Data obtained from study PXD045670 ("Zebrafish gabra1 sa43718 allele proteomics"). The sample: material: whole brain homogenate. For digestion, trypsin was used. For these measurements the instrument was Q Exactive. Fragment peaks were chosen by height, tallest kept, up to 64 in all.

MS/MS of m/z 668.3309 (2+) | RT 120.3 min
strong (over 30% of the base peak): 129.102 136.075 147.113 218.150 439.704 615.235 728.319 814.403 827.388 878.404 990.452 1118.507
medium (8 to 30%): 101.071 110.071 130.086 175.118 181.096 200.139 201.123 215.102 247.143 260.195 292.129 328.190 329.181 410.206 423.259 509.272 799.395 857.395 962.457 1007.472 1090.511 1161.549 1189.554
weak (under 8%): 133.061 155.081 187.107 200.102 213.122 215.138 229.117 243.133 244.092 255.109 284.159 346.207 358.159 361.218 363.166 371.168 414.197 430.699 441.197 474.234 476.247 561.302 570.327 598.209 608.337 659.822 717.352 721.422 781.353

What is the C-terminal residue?
Lysine, i.e. K.

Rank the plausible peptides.
  [+42.0106]-GDREDLVYQAK - high

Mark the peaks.
101.07 -> immonium Q; 129.10 -> y1-H2O; 130.09 -> y1-NH3; 136.08 -> immonium Y; 147.11 -> y1; 200.10 -> internal QA; 200.14 -> y2-H2O; 201.12 -> y2-NH3; 218.15 -> y2; 229.12 -> internal DL; 292.13 -> internal YQ; 329.18 -> y3-NH3; 346.21 -> y3; 358.16 -> internal EDL; 361.22 -> y6^2+; 363.17 -> internal YQA; 371.17 -> b3; 414.20 -> b7^2+; 509.27 -> y4; 561.30 -> y9^2+; 598.21 -> b5-NH3; 608.34 -> y5; 615.24 -> b5; 659.82 -> parent-NH3^2+; 721.42 -> y6; 728.32 -> b6; 799.40 -> a7; 827.39 -> b7; 962.46 -> a8; 990.45 -> b8; 1090.51 -> a9; 1118.51 -> b9; 1161.55 -> a10; 1189.55 -> b10

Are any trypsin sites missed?
1 missed: after R3.